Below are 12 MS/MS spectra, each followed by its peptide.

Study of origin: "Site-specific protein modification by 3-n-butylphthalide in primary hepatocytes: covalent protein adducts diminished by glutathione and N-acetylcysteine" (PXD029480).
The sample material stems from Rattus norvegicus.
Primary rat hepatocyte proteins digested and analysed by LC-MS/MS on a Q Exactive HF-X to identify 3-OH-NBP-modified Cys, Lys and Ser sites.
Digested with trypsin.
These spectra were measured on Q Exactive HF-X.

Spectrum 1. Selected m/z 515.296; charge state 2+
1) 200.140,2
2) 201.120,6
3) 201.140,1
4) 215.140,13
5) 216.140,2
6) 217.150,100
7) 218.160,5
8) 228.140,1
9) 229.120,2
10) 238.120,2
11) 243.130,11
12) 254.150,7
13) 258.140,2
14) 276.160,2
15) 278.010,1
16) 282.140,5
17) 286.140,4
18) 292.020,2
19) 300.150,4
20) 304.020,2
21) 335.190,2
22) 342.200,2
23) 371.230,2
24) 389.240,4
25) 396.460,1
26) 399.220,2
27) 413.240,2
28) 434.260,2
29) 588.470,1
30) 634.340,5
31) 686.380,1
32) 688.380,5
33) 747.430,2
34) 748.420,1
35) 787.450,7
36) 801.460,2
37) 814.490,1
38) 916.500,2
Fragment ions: y2 +EK (276.160), y3 +L (389.240), y6 +ADI (688.380), y7 +V (787.450), y8 +E (916.500), b2 +LE (243.130), b3 +V (342.200), b4 +A (413.240), y2-H2O (258.140), y3-H2O (371.230), a2 (215.140), int. VAD (286.140), int. VADI (399.220)
Leading candidate: LEVADILEK
Estimated probability: 99%
Molecular formula: C46H80N10O16; Calculated mass: 1028.5754 Da; Species: Rattus norvegicus

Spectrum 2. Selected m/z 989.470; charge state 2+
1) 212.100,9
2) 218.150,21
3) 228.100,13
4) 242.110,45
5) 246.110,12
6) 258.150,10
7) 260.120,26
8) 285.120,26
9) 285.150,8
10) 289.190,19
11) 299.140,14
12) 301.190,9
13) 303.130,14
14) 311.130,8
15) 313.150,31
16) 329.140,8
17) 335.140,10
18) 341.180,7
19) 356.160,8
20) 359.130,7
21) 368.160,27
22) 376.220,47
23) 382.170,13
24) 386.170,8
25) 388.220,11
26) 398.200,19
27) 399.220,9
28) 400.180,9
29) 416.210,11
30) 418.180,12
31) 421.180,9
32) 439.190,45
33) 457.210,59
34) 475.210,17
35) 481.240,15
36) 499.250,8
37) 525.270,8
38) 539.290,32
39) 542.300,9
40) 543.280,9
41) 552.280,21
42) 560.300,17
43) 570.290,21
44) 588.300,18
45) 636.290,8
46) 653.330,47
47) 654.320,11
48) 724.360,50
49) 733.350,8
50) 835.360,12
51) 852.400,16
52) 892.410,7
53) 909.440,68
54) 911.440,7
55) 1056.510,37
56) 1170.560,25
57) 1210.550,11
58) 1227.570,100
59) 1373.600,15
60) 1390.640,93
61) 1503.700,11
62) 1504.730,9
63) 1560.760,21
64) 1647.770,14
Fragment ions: y2 +AK (218.150), y3 +A (289.190), y4 +S (376.220), y5 +Y (539.290), y6 +N (653.330), y7 +A (724.360), y9 +GQ (909.440), y10 +F (1056.510), y11 +N (1170.560), y12 +G (1227.570), y13 +Y (1390.640), y14 +I (1503.700), y15 +G (1560.760), y16 +S (1647.770), b3 +TAS (260.120), b6 +ASG (475.210), b7 +I (588.300), y6-NH3 (636.290), y9-NH3 (892.410), y12-NH3 (1210.550), y13-NH3 (1373.600), b3-H2O (242.110), b4-H2O (313.150), b5-H2O (400.180), b6-H2O (457.210), b7-H2O (570.290), b8-H2O (733.350), a7 (560.300), int. SAS-H2O (228.100), int. SAS (246.110), int. SASG (303.130)
Leading candidate: TASASGIYGNFGQANYSAAK
Estimated probability: 99%
Molecular formula: C86H128N24O30; Calculated mass: 1976.9228 Da; Species: Rattus norvegicus

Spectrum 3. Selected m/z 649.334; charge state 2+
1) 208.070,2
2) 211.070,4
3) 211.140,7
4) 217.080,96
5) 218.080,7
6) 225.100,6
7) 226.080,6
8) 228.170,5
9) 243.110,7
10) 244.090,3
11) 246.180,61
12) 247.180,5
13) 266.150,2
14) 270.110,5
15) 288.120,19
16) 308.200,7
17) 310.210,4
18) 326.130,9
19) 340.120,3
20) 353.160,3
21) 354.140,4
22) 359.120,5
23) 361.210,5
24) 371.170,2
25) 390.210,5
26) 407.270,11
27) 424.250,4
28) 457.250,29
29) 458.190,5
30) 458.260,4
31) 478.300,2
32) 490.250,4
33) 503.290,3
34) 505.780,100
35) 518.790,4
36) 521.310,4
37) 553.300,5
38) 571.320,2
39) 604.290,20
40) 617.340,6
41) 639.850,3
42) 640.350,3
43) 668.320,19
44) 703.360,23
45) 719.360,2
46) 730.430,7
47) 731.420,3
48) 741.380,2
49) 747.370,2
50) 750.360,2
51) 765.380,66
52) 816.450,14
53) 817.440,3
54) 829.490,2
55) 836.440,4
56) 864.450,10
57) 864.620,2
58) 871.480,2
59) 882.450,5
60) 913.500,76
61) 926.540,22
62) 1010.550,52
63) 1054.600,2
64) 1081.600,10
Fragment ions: y2 +VK (246.180), y3 +D (361.210), y4 +E (490.250), y5 +N (604.290), y6 +V (703.360), y7 +L (816.450), y8 +P (913.500), y8++ (457.250), y9 +P (1010.550), y9++ (505.780), y10 +A (1081.600), b2 +SE (217.080), b3 +A (288.120), y2-H2O (228.170), b3-H2O (270.110), int. NE-H2O (226.080), int. NE (244.090), int. APP (266.150), int. PLV (310.210), int. NED (359.120), int. VNED (458.190), int. PPLVN (521.310), int. PLVNE (553.300), int. PLVNED (668.320)
Leading candidate: SEAPPLVNEDVK
Estimated probability: 99%
Molecular formula: C56H92N14O21; Calculated mass: 1296.6561 Da; Species: Rattus norvegicus

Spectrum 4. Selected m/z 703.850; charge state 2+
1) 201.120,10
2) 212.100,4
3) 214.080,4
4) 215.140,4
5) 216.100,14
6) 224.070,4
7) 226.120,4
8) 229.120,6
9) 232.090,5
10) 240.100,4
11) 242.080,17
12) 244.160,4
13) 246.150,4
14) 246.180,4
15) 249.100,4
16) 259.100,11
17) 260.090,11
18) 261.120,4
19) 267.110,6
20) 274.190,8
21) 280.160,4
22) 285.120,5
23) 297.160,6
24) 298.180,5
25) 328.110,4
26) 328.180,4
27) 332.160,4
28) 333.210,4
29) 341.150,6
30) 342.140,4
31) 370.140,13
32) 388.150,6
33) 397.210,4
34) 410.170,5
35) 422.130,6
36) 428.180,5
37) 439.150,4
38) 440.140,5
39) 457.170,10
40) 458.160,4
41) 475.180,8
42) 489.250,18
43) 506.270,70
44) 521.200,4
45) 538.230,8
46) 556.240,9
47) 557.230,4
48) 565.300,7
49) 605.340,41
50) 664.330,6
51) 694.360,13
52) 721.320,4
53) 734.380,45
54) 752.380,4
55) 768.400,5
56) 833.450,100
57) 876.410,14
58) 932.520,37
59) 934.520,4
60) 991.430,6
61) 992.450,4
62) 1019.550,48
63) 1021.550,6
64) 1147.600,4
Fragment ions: y4 (506.270), y5 +V (605.340), y6 +E (734.380), y7 +V (833.450), y8 +V (932.520), y9 +S (1019.550), y10 +Q (1147.600), b3 +DGS (260.090), b4 +Q (388.150), b5 +S (475.180), y4-NH3 (489.250), y10-H2O++ (565.300), b3-H2O (242.080), b4-H2O (370.140), b5-H2O (457.170), b5-NH3 (458.160), b6-H2O (556.240), b6-NH3 (557.230), a3 (232.090), int. VE (229.120), int. PYA (332.160)
Leading candidate: DGSQSVVEVPYAR
Estimated probability: 99%
Molecular formula: C60H95N17O22; Calculated mass: 1405.6838 Da; Species: Rattus norvegicus

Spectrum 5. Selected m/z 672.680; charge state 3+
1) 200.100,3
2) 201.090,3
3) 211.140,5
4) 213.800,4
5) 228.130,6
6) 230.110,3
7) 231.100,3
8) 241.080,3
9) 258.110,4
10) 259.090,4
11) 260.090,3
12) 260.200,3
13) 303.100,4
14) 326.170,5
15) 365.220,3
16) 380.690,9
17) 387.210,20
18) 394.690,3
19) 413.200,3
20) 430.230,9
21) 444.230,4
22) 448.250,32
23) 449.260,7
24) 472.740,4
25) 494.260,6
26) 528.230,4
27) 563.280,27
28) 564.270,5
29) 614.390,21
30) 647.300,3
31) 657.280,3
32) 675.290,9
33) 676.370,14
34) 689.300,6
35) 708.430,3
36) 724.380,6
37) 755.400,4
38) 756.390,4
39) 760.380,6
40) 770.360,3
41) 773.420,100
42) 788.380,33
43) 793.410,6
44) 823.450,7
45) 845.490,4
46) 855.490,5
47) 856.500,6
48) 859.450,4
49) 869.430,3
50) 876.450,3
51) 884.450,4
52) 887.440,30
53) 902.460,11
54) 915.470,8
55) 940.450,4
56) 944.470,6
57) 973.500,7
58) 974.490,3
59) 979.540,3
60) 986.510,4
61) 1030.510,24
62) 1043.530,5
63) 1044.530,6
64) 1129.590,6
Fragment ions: y4 (448.250), y5 +D (563.280), y6 +L (676.370), y7 +P (773.420), y7++ (387.210), y8 +E (902.460), y9 +A (973.500), y10 +G (1030.510), y11 +V (1129.590), b5 (528.230), b6 +F (675.290), b7 +L (788.380), b7++ (394.690), b8 +V (887.440), b8++ (444.230), b9 +V (986.510), b10 +G (1043.530), y7-H2O (755.400), y7-NH3 (756.390), y8-H2O (884.450), b6-H2O (657.280), b7-CH4SO (724.380), b7-H2O (770.360), b8-CH4SO (823.450), b8-H2O (869.430), b10-CH4SO (979.540), a6 (647.300), a7 (760.380), a8 (859.450), int. GAE (258.110), int. PLD (326.170), b10 M+1 (1044.530)
Leading candidate: VGM(+15.99)HSFLVVGAEPLDSSVR
Estimated probability: 99%
Molecular formula: C88H142N24O28S; Calculated mass: 2015.0146 Da; Species: Rattus norvegicus

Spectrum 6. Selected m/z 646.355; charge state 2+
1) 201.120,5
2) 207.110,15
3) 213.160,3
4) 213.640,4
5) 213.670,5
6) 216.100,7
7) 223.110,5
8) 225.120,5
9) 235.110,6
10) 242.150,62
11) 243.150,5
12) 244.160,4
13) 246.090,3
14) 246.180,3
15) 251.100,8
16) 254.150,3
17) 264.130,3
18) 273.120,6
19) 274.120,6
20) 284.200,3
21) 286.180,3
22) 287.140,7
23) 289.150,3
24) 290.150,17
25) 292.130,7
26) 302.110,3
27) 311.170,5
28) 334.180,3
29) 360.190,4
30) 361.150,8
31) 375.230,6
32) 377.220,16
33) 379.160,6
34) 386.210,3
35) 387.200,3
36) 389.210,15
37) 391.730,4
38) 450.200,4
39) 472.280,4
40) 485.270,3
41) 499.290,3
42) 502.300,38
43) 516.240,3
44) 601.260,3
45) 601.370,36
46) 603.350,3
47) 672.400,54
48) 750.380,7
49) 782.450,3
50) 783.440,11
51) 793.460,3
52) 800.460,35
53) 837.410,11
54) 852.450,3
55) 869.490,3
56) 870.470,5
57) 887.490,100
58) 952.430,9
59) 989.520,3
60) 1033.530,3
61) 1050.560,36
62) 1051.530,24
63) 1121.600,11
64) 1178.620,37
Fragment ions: y2 +DR (290.150), y3 +V (389.210), y4 +L (502.300), y5 +V (601.370), y6 +A (672.400), y7 +Q (800.460), y8 +S (887.490), y9 +Y (1050.560), y10 +A (1121.600), y11 +G (1178.620), b3 +IGA (242.150), y2-NH3 (273.120), y4-NH3 (485.270), y7-H2O (782.450), y7-NH3 (783.440), y7-H2O++ (391.730), y8-H2O (869.490), y8-NH3 (870.470), y9-NH3 (1033.530), b4-H2O (387.200), int. VL (213.160), int. SQ (216.100), int. AY (235.110), int. AVL (284.200), int. GAY (292.130), int. YSQ-H2O (361.150), int. YSQ (379.160), int. AYSQ (450.200)
Leading candidate: IGAYSQAVLVDR
Estimated probability: 99%
Molecular formula: C57H94N16O18; Calculated mass: 1290.6932 Da

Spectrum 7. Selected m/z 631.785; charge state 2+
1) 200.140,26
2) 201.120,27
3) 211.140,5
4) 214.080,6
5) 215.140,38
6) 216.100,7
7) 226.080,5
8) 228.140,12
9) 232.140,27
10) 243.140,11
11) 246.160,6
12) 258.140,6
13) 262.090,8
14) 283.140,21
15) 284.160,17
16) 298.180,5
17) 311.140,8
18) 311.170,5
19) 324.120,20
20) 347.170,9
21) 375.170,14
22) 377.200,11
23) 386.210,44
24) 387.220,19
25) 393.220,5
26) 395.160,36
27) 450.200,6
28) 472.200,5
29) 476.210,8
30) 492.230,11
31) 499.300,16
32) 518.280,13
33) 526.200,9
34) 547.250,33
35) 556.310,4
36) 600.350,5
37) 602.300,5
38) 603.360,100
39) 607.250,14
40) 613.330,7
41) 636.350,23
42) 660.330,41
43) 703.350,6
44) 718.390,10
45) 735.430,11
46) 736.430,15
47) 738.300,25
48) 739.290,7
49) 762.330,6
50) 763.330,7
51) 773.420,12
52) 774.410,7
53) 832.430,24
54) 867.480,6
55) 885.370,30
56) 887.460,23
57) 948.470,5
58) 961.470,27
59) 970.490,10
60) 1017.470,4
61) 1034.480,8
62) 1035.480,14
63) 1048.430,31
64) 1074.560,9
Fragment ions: y3 +TEK (377.200), y4 +D (492.230), y5 +D (607.250), y6 +M (738.300), y7 +F (885.370), y8 +Y (1048.430), b2 +TL (215.140), y2-H2O (258.140)
Leading candidate: TLYFMDDTEK
Estimated probability: 99%
Molecular formula: C56H83N11O20S; Calculated mass: 1261.5537 Da; Species: Rattus norvegicus

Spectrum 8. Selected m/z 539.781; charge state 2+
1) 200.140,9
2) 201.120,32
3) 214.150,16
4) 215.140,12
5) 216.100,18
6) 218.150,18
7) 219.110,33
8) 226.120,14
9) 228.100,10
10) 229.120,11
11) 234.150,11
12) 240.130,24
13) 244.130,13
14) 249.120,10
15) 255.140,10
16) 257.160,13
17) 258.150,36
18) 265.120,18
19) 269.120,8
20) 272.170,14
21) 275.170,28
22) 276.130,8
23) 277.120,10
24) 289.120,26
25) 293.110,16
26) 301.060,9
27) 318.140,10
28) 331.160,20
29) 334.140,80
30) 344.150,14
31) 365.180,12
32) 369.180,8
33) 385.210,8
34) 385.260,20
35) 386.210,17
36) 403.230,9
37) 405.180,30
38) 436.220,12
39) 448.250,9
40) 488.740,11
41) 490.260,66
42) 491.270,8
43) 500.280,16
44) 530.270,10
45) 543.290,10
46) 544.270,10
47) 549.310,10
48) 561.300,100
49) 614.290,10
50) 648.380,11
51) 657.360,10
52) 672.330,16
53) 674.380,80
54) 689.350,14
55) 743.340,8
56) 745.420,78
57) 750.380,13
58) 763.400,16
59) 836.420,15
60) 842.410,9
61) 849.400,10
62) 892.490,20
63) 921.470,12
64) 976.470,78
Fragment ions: y2 +QK (275.170), y3 +Q (403.230), y4 +S (490.260), y5 +A (561.300), y6 +L (674.380), y7 +A (745.420), y8 +F (892.490), b3 +DAF (334.140), b4 +A (405.180), y2-H2O (257.160), y5-H2O (543.290), y5-NH3 (544.270), y6-NH3 (657.360), int. SQ (216.100)
Leading candidate: DAFALASQQK
Estimated probability: 99%
Molecular formula: C47H75N13O16; Calculated mass: 1077.5455 Da

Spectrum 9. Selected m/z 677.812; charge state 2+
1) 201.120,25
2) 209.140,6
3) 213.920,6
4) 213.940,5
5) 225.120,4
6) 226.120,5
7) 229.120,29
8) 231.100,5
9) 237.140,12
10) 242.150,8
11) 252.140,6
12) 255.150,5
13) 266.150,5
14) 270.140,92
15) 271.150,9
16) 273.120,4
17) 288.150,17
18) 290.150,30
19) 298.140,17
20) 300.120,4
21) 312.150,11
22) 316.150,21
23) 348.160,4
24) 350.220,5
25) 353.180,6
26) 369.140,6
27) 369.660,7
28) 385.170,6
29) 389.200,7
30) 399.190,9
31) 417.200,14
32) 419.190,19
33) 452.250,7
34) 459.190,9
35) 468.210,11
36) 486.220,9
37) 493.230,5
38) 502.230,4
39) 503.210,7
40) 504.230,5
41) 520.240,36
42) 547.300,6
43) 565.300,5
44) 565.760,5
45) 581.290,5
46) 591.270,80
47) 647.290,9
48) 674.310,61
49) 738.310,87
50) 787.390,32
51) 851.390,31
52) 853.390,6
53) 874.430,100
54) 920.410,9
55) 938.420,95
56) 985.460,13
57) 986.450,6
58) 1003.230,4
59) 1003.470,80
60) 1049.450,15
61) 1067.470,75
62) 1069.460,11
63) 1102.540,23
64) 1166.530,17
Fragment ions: y2 +DR (290.150), y3 +E (419.190), y4 +T (520.240), y5 +A (591.270), y6 +M(+15.99) (738.310), y6++ (369.660), y7 +I (851.390), y8 +S (938.420), y9 +E (1067.470), y10 +V (1166.530), b3 +TSV (288.150), b4 +E (417.200), b5 +S (504.230), y2-NH3 (273.120), y4-H2O (502.230), y4-NH3 (503.210), y6-CH4SO (674.310), y8-CH4SO (874.430), y8-H2O (920.410), y9-CH4SO (1003.470), y9-H2O (1049.450), y10-CH4SO (1102.540), b3-H2O (270.140), b4-H2O (399.190), b5-H2O (486.220), int. VE (229.120), int. TE (231.100), int. SVE-H2O (298.140), int. SVE (316.150), int. SIM(+15.99) (348.160)
Leading candidate: TSVESIM(+15.99)ATEDR
Estimated probability: 99%
Molecular formula: C53H91N15O24S; Calculated mass: 1353.6082 Da; Species: Rattus norvegicus

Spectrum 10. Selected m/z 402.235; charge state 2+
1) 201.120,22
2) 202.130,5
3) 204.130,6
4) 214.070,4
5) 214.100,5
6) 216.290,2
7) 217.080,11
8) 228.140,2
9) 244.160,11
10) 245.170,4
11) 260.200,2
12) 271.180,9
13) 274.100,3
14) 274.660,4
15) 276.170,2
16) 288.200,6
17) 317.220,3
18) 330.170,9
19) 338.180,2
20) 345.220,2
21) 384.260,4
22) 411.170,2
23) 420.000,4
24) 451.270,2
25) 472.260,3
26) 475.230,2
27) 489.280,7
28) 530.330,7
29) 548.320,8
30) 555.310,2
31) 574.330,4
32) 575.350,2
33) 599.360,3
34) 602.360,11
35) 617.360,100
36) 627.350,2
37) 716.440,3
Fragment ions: y2 +LR (288.200), y4 +EL (530.330), y5 +S (617.360), y6 +V (716.440), y2-NH3 (271.180), y3-NH3 (384.260), y5-H2O (599.360), int. SE (217.080)
Leading candidate: SVSELLR
Estimated probability: 95%
Molecular formula: C34H62N10O12; Calculated mass: 802.4549 Da; Species: Rattus norvegicus

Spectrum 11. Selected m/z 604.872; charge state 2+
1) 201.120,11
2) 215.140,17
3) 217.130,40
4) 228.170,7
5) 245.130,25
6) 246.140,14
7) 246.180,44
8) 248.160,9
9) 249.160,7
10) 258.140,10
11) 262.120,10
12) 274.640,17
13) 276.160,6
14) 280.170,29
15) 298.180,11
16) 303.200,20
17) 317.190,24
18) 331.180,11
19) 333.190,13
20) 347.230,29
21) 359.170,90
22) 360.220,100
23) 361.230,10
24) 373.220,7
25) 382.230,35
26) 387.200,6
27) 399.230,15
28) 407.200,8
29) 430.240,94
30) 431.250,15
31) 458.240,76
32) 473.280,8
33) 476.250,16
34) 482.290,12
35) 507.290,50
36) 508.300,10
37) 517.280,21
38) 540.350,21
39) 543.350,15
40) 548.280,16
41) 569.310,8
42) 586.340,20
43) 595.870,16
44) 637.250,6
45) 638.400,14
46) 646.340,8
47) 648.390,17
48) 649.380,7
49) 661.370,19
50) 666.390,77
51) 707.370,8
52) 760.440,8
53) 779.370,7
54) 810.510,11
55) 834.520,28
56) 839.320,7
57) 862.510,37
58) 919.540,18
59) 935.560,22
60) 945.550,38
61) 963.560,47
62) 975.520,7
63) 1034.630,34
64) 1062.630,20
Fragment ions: y2 +VK (246.180), y3 +T (347.230), y5 +PV (543.350), y8 +PGL (810.510), y10++ +IR (540.350), b3 +EIR (399.230), b6 +PGL (666.390), b7++ +P (382.230), b8 +V (862.510), b9 +T (963.560), b9++ (482.290), b10 +V (1062.630), y2-H2O (228.170), b6-H2O (648.390), b7-H2O++ (373.220), b9-H2O (945.550), b9-H2O++ (473.280), a2 (215.140), a6 (638.400), a8 (834.520), a10 (1034.630), prec-H2O++ (595.870)
Leading candidate: EIRPGLPVTVK
Estimated probability: 99%
Molecular formula: C55H97N15O15; Calculated mass: 1207.7289 Da; Species: Rattus norvegicus

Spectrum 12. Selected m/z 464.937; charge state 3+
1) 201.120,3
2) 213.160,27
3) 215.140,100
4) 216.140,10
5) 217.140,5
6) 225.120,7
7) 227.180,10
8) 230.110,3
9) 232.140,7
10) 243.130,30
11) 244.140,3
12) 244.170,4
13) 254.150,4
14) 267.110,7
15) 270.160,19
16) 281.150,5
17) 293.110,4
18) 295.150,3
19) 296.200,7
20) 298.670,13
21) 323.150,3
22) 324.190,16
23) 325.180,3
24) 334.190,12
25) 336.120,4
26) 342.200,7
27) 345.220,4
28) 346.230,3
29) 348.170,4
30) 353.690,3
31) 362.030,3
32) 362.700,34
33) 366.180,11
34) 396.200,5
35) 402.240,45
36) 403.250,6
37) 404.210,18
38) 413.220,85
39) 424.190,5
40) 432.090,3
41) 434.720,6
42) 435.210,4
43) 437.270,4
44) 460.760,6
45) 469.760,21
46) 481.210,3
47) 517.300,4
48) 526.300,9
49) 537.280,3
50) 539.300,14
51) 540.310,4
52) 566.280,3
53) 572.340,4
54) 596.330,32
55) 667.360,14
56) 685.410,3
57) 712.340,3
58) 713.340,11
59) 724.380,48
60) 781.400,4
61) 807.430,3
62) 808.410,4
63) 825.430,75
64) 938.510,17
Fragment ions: y2 +GR (232.140), y3 +I (345.220), y4 +G (402.240), y5 +H (539.300), y5++ (270.160), y6 +G (596.330), y6++ (298.670), y7 +A (667.360), y7++ (334.190), y8 +G (724.380), y8++ (362.700), y9 +T (825.430), y9++ (413.220), y10 +I (938.510), y10++ (469.760), y11++ +L (526.300), b2 +EI (243.130), b3 +V (342.200), y9-H2O (807.430), y9-NH3 (808.410), y9-H2O++ (404.210), y10-H2O++ (460.760), y11-H2O++ (517.300), b2-H2O (225.120), b3-H2O (324.190), b4-H2O (437.270), b12-H2O++ (572.340), a2 (215.140), int. IV (213.160)
Leading candidate: EIVLITGAGHGIGR
Estimated probability: 99%
Molecular formula: C61H105N19O18; Calculated mass: 1391.7885 Da